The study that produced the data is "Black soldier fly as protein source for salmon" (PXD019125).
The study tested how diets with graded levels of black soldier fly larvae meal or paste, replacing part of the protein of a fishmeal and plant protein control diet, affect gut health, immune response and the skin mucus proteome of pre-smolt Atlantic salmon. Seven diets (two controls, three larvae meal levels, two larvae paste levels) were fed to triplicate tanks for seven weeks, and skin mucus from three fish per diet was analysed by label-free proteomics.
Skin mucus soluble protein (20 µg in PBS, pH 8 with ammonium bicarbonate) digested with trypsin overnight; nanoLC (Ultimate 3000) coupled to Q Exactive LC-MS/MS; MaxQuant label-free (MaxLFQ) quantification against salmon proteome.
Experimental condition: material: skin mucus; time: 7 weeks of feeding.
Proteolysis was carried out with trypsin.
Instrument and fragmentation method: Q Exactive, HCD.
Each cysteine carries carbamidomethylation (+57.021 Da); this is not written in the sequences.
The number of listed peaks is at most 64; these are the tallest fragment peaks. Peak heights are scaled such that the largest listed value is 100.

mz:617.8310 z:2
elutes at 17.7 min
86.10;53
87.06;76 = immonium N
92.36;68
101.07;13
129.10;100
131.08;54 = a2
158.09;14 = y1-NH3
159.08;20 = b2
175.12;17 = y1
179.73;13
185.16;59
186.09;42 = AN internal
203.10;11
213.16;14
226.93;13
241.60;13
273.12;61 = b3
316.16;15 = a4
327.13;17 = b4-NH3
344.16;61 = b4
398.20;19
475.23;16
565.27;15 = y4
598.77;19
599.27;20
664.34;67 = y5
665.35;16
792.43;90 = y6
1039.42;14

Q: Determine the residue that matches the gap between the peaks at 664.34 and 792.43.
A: Measured gap 128.09 versus residue mass 128.09: a match to lysine (K).

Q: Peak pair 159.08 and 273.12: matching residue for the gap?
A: Peak-to-peak difference 114.04; matches asparagine (N), residue mass 114.04.

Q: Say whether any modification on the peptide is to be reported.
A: None.

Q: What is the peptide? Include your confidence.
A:
* SANAVKVENFR	almost certain

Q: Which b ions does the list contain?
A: b2, b3 and b4.

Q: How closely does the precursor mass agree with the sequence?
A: The mass error is +0.7 ppm, as the calculated m/z is 617.8306.

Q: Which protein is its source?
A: Proteasome activator complex subunit 2 (PSME2, B5XE01), residues 11 to 21.